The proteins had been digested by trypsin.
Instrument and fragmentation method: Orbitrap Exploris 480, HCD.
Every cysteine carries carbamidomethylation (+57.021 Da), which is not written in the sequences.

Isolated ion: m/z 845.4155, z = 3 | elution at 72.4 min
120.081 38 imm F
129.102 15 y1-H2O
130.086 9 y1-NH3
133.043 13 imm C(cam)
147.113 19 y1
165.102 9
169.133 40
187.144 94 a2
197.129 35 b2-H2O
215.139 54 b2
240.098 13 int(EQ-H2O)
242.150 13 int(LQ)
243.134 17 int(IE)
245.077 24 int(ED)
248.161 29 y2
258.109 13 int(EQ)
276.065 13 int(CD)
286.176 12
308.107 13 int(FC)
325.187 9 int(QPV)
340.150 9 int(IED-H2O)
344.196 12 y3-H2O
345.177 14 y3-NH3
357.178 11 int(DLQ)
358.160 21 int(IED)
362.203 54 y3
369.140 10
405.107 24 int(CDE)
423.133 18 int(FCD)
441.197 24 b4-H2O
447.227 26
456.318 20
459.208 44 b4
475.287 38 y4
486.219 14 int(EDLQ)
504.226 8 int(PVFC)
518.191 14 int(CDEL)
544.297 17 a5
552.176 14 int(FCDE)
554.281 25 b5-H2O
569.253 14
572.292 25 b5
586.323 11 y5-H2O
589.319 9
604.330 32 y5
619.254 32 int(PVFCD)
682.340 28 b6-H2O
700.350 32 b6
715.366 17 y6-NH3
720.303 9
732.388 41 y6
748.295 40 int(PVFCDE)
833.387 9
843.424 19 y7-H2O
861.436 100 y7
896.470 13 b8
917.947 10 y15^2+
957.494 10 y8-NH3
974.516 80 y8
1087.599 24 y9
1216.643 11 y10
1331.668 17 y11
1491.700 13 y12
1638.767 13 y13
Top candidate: TIEDLQPVFCDELIEQELNTK
Est. probability: 0.99
Modifications: only the fixed ones; Elemental formula: C110H176N26O40S; Theoretical neutral mass: 2533.2258 Da; Cleavages seen: 17 of 20; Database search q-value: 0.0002; Observed mass: 2533.225 Da; Cleavage: one end was not made by the enzyme